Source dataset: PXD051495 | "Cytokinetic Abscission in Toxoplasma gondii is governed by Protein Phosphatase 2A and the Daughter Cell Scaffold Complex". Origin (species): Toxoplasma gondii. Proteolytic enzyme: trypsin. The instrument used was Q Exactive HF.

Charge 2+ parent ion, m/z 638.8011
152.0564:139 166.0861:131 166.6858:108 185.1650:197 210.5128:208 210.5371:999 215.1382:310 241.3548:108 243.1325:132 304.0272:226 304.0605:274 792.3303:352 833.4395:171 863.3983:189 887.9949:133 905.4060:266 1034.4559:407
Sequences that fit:
- IEELTEEEER, probability 0.90
Calculated monoisotopic mass: 1275.5830 Da
Precursor mass error: +3.6 ppm
Intensity explained: 34%
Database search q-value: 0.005
From protein: Nuclear migration protein nudC (TGME49_233680, A0A125YI33)
Precursor neutral mass: 1275.588 Da
Fragment ions: a2 215.1382, b2 243.1325, y6 792.3303, y7 905.4060, y8 1034.4559